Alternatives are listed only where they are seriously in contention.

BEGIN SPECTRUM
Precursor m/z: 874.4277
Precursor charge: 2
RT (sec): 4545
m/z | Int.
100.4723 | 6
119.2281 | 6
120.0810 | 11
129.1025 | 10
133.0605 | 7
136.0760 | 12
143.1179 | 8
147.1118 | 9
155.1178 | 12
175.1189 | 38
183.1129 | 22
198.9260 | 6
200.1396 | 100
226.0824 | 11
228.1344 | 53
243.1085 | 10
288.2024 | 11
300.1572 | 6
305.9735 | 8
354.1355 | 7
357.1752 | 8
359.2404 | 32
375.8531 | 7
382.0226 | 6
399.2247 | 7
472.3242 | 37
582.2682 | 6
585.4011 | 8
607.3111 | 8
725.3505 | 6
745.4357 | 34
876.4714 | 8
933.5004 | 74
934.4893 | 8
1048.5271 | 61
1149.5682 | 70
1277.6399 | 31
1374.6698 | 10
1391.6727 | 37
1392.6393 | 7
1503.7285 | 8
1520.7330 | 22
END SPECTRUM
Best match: NIENQTDGMC(cam)ILAIR, probability 99%
Modified residues: carbamidomethylation on C10
Molecular formula: C71H122N22O25S2
Calculated mass: 1746.8393 Da
Precursor error: +0.9 ppm
Cleavages seen: 13 of 14
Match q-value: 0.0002
From protein: DUF4116 domain-containing protein (CD630_01480, Q18CN7)
Location: 62-76
Order taken from the database: N1-I2
Peak identities: 175.1189 is y1 +R; 288.2024 is y2 +I; 359.2404 is y3 +A; 472.3242 is y4 +L; 585.4011 is y5 +I; 745.4357 is y6 +C(cam); 876.4714 is y7 +M; 933.5004 is y8 +G; 1048.5271 is y9 +D; 1149.5682 is y10 +T; 1277.6399 is y11 +Q; 1391.6727 is y12 +N; 1520.7330 is y13 +E; 228.1344 is b2 +NI; 357.1752 is b3 +E; 1374.6698 is y12-NH3; 200.1396 is a2; 243.1085 is int NQ

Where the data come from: Species: Clostridioides difficile 630. Conditions of this sample: strain: 630; material: spores; extract: total spore proteins, urea 8 M. Digestion: trypsin. MS instrument: Q Exactive HF | fragmentation: HCD.